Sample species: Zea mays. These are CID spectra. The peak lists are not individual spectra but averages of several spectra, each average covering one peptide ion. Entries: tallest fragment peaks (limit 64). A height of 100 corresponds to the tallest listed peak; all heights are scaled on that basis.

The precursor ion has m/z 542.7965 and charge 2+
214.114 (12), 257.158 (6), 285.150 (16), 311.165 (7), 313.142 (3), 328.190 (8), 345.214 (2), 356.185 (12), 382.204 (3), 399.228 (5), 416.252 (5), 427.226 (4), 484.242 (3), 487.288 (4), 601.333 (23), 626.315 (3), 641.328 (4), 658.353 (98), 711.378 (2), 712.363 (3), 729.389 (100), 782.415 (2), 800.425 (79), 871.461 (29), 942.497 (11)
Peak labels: {"345.214": "y3 +GIR", "416.252": "y4 +A", "487.288": "y5 +A", "601.333": "y7 +GG", "658.353": "y8 +G", "729.389": "y9 +A", "800.425": "y10 +A", "871.461": "y11 +A", "942.497": "y12 +A", "214.114": "b3 +AAA", "285.150": "b4 +A", "356.185": "b5 +A", "427.226": "b6 +A", "484.242": "b7 +G", "328.190": "y3-17", "399.228": "y4-17", "641.328": "y8-17", "712.363": "y9-17", "257.158": "a4"}
Plausible peptides:
1. AAAAAAGGGAAGIR (0.99)
PTMs: none
Formula: C44H77N17O15
Theoretical neutral mass: 1083.5785 Da
Share of listed intensity explained: 96%